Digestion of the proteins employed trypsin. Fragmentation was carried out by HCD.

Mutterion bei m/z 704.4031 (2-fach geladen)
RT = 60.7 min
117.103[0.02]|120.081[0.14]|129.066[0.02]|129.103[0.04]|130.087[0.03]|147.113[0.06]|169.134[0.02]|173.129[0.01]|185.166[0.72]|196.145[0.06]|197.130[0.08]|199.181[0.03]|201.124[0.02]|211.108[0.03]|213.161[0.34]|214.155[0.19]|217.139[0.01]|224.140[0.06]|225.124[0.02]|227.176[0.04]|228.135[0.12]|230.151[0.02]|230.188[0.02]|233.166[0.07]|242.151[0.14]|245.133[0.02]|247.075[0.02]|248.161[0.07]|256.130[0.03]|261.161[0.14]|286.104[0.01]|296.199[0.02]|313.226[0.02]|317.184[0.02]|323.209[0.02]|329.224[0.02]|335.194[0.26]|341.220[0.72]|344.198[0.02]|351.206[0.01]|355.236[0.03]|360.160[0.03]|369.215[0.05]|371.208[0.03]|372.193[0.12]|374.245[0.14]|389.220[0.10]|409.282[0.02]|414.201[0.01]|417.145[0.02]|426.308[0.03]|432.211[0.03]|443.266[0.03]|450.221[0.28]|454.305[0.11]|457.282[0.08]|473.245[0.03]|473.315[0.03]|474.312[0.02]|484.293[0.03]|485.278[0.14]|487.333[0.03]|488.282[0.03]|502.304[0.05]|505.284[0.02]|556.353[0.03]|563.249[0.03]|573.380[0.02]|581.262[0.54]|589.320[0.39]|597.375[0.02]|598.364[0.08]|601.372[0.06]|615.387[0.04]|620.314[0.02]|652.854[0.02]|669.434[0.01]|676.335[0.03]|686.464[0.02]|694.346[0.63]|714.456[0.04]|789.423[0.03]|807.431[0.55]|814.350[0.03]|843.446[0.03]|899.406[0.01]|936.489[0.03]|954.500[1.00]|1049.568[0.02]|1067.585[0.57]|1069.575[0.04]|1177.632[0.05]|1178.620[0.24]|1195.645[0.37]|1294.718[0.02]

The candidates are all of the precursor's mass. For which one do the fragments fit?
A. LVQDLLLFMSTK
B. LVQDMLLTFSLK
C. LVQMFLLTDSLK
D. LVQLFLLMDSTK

Answer D: LVQLFLLMDSTK. Matched fragment ions of the b and y series: 8 for A, 6 for B, 6 for C and 16 for D.

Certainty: 0.99
Peaks accounted for: 954.500 y8; 185.166 a2; 341.220 b3; 694.346 y6; 1067.585 y9; 807.431 y7; 581.262 y5; 589.320 y10-H2O 2+; 1195.645 y10; 213.161 b2; 450.221 y4; 335.194 y3; 1178.620 y10-NH3; 214.155 int QL-CO; 120.081 imm F; 261.161 int LF; 374.245 int LFL; 242.151 int QL; 228.135 int VQ; 454.305 b4; 389.220 int QLF; 248.161 y2; 233.166 int LF-CO; 147.113 y1; 601.372 b5; 502.304 int QLFL; 1177.632 y10-H2O; 129.103 y1-H2O; 227.176 int LL; 714.456 b6; 360.160 int LMD; 936.489 y8-H2O; 676.335 y6-H2O; 432.211 y4-H2O; 487.333 int LFLL; 199.181 int LL-CO; 130.087 y1-NH3; 789.423 y7-H2O; 563.249 y5-H2O; 426.308 a4; 473.245 int LLMD; 323.209 b3-H2O; 1294.718 y11; 245.133 int LM; 573.380 a5; 1049.568 y9-H2O; 317.184 y3-H2O; 230.151 y2-H2O; 247.075 int MD; 686.464 a6; 313.226 a3; 505.284 int FLLM; 217.139 int LM-CO